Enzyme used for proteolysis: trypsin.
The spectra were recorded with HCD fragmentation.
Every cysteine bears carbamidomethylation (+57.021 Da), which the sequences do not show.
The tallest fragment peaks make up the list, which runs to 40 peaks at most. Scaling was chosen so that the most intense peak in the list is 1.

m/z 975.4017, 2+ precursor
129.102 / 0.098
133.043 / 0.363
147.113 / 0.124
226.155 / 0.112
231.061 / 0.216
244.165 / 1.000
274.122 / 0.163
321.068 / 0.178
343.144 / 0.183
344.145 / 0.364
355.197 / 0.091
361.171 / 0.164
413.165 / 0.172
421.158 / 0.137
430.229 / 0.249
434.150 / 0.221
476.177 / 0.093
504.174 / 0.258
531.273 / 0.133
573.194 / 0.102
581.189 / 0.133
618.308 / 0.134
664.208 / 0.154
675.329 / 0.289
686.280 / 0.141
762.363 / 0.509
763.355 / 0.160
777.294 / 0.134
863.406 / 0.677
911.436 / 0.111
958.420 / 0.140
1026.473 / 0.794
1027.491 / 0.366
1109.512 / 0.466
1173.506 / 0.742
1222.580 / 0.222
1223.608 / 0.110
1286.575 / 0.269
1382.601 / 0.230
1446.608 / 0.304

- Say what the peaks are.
  129.10 = y1-H2O | 133.04 = imm. C(cam) | 147.11 = y1 | 226.16 = y2-H2O | 231.06 = b2 | 244.17 = y2 | 274.12 = internal LC | 321.07 = internal CC | 344.15 = b3 | 355.20 = y3-H2O | 421.16 = internal CIM(+15.99) | 430.23 = y4 | 434.15 = internal LCC | 476.18 = a4 | 504.17 = b4 | 531.27 = y5 | 581.19 = internal CCIM(+15.99) | 618.31 = y6 | 664.21 = b5 | 675.33 = y7 | 762.36 = y8 | 777.29 = b6 | 863.41 = y9 | 1026.47 = y10 | 1109.51 = y11-CH4SO | 1173.51 = y11 | 1286.58 = y12 | 1446.61 = y13

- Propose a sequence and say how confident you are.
  DDLCCIM(+15.99)YTSGSTGEPK (99%)

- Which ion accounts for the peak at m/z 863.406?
  Peak m/z 863.406 -> y9: the last 9 residues (TSGSTGEPK), charge 1+.